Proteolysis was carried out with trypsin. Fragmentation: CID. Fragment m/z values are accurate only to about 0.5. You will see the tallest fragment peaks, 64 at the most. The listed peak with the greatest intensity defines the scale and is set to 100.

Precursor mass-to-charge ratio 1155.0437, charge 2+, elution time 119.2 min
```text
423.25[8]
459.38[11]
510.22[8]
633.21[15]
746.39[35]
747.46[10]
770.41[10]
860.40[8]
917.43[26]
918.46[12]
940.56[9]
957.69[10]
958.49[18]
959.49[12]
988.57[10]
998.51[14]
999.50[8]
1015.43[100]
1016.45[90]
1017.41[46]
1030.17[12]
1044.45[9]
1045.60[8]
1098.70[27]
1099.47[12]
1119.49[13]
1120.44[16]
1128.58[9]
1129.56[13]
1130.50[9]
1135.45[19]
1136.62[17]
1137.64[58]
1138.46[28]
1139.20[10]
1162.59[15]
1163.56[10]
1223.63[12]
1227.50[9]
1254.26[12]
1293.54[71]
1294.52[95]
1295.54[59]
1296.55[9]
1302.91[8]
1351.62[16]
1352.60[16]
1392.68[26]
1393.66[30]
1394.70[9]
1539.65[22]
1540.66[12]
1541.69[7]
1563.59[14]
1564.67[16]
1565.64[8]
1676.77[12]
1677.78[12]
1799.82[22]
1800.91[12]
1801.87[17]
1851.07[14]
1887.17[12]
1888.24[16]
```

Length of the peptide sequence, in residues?
The peptide is 21 residues long.

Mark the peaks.
| m/z | ion |
|---|---|
| 633.21 | y6 |
| 746.39 | y7 +I |
| 958.49 | y9 +PD |
| 1015.43 | y10 +G |
| 1162.59 | y11 +F |
| 1293.54 | y12 +M |
| 1392.68 | y13 +V |
| 1539.65 | y14 +F |
| 1799.82 | y16 +PY |
| 1030.17 | y19²⁺ +GDS |
| 1098.70 | y20²⁺ +H |
| 423.25 | b4 |
| 510.22 | b5 +S |
| 917.43 | b8 +PYF |
| 1294.52 | b11 +VMF |
| 1351.62 | b12 +G |
| 1563.59 | b14 +PD |
| 1676.77 | b15 +I |
| 1129.56 | b10-H2O |
| 1119.49 | a10 |
| 770.41 | b7 or y14²⁺ |
| 998.51 | b9-H2O or y10-NH3 |
| 747.46 | y7 isotope |
| 918.46 | b8 isotope |
| 959.49 | y9 isotope |
| 1130.50 | b10-H2O isotope |
| 1163.56 | y11 isotope |
| 1295.54 | b11 isotope |
| 1352.60 | b12 isotope |
| 1540.66 | y14 isotope |
| 1564.67 | b14 isotope |
| 1677.78 | b15 isotope |
| 1800.91 | y16 isotope |

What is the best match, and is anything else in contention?
- LHGDSPYFVMFGPDIC[Propionamide]GPGTK (prob. 90%)

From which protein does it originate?
Calreticulin (CGI_10015917, K1Q4S7), residues 221 to 241; number of other genes with the same peptide: 4.

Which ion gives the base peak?
It is y10 at m/z 1015.43: the last 10 residues (GPDICGPGTK), charge 1+.

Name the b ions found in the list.
b4, b5, b8, b11, b12, b14 and b15.